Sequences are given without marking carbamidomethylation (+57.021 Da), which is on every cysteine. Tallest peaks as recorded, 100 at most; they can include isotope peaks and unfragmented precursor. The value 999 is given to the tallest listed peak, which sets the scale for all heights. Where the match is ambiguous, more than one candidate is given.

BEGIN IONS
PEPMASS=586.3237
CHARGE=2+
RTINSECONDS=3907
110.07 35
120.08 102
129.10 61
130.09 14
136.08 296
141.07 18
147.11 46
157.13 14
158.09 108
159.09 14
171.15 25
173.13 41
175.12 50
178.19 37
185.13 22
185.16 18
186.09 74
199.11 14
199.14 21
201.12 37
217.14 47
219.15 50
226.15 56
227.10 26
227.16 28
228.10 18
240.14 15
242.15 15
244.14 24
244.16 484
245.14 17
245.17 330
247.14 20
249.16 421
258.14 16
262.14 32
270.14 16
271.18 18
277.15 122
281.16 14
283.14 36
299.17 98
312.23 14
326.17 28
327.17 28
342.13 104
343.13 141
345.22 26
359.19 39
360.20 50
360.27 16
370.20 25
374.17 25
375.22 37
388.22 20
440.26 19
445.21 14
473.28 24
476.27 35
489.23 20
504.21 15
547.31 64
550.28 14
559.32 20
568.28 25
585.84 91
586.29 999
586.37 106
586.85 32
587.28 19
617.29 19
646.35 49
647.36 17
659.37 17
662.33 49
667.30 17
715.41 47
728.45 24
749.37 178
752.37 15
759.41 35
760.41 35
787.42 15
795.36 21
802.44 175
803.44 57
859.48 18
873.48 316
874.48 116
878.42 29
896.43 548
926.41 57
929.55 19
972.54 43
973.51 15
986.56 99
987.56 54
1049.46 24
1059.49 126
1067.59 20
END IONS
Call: NALASEIQGLR - 99%
Modified residues: none; Molecular formula: C49H86N16O17; Calculated monoisotopic mass: 1170.6357 Da; Cleavages seen: 7 of 10; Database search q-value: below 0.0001; Neutral mass: 1170.633 Da; Residues whose order the peaks leave open: N1-A2, E6-I7, G9-L10
Peak annotations:
- y8, 873.48
- y7, 802.44
- y8 isotope, 874.48
- a2, 158.09
- y9, 986.56
- b3, 299.17
- b2, 186.09
- y7 isotope, 803.44
- y9 isotope, 987.56
- y1, 175.12
- y6, 715.41
- y3, 345.22
- b6-H2O, 568.28
- y4, 473.28
- a3, 271.18
- b3-H2O, 281.16

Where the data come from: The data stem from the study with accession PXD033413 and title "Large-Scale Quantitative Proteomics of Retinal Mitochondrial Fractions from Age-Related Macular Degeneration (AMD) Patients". Taxon: Homo sapiens. Recorded for this sample: material: retinal pigment epithelium, organelle-enriched fraction; clinical group: early AMD (Minnesota Grading System stage 2). Proteins were cut into peptides with trypsin. What were the spectra measured on? Orbitrap Fusion Lumos.